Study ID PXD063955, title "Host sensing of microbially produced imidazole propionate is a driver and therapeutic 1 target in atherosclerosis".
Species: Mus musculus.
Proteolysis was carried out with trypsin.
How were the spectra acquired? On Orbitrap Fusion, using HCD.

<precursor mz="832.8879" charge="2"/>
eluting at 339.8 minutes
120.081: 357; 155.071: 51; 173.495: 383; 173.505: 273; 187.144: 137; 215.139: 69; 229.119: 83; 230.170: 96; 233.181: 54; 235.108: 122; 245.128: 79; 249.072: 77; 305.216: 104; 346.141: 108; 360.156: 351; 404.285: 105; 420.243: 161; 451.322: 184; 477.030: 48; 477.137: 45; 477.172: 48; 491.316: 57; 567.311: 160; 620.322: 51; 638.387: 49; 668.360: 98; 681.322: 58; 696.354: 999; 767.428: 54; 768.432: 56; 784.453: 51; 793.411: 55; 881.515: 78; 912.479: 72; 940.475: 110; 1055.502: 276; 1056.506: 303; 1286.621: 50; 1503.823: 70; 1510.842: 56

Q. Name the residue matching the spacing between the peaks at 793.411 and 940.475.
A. Here the gap is 147.064, a match for phenylalanine (F) with its residue mass of 147.068.

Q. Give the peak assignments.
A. y2 +DD 249.072, b1 +(tmtpro)-D 420.243, b2 +F 567.311, b3 +E 696.354, b4 +P 793.411, b5 +F 940.475, b6 +D 1055.502, a3 668.360, a5 912.479, int(TL-CO) 187.144, int(TL) 215.139, int(LD) 229.119, int(PF) 245.128, int(PFD) 360.156, imm. F 120.081, cleaved tag 305.216, b6 13C 1056.506

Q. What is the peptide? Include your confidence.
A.
- (tmtpro)-DFEPFDFTLDD (confident, 99%)